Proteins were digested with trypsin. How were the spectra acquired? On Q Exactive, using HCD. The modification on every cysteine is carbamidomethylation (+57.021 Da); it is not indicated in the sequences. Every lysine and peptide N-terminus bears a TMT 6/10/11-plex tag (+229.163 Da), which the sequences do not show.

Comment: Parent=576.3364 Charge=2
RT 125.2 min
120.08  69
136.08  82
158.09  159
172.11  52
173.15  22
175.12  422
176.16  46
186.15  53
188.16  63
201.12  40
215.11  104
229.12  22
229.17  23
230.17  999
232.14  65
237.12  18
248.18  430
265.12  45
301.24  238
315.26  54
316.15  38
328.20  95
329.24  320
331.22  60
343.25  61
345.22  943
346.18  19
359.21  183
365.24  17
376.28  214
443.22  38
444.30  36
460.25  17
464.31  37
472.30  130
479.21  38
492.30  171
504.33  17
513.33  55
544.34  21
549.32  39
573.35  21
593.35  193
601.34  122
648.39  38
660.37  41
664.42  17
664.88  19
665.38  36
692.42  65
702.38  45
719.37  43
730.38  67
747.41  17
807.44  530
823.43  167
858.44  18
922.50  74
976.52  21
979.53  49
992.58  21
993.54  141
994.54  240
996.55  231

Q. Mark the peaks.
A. 175.12 y1, 232.14 y2, 345.22 y3, 460.25 y4, 660.37 y6, 823.43 y7, 329.24 b1, 492.30 b2, 593.35 b3, 692.42 b4, 807.44 b5, 158.09 y1-NH3, 215.11 y2-NH3, 328.20 y3-NH3, 443.22 y4-NH3, 301.24 a1, 464.31 a2, 664.42 a4, 201.12 internal-TV, 229.12 internal-DL, 237.12 internal-YT-CO, 265.12 internal-YT, 316.15 internal-TVD, 479.21 internal-YTVD, 136.08 Imm-Y, 230.17 tag ion

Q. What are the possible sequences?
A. VYTVDLGR (0.99)

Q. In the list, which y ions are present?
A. y1, y2, y3, y4, y6 and y7.

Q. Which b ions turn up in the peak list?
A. b1, b2, b3, b4 and b5.

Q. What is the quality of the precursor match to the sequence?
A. theoretical_mz=576.3347; error=+2.9 ppm.

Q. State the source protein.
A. Polymeric immunoglobulin receptor (PIGR, P01833), residues 139 to 146.